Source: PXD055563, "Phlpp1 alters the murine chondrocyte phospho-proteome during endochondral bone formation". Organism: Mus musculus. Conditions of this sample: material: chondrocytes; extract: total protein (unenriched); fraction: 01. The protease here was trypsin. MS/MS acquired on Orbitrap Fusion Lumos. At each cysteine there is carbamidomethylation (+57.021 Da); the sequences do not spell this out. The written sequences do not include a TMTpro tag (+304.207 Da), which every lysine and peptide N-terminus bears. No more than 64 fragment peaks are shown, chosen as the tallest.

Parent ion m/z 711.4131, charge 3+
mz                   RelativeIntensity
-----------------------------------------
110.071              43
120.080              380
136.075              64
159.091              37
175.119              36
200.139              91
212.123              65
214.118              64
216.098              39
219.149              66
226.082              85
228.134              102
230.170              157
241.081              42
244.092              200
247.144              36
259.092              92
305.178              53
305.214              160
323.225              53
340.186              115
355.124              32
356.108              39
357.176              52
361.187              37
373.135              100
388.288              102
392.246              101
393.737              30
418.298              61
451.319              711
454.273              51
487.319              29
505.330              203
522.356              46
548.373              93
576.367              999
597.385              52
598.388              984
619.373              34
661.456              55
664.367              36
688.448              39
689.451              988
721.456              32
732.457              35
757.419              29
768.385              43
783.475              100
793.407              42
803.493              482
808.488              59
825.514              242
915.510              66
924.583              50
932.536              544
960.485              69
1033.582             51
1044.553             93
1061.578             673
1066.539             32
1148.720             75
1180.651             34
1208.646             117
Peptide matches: {"SLAINEEFVNIFK": 0.99}
Mods: only the fixed ones | Elemental formula: C87[13C]14H160N18[15N]4O27 | Theoretical neutral mass: 2131.2174 Da | Precursor mass error: +0.0 ppm | Intensity explained: 84% | Species: Mus musculus | Order not shown by the fragments: N10-I11
Identified fragments:
120.08: immonium F
200.14: int. IN-CO
214.12: int. VN
216.10: int. NE-CO
219.15: int. FV-CO
226.08: int. NE-H2O
228.13: int. IN
241.08: int. EE-H2O
244.09: int. NE
247.14: int. FV
259.09: int. EE
305.21: intact tag
355.12: int. NEE-H2O
357.18: int. INE
361.19: int. FVN
373.14: int. NEE
392.25: b1
451.32: y1
487.32: b2-H2O
505.33: b2
548.37: a3
576.37: b3
598.39: y2
661.46: a4
689.45: b4
803.49: b5
808.49: y4-NH3
825.51: y4
915.51: b6-NH3
924.58: y5
932.54: b6
1033.58: a7
1044.55: b7-NH3
1061.58: b7
1180.65: a8
1208.65: b8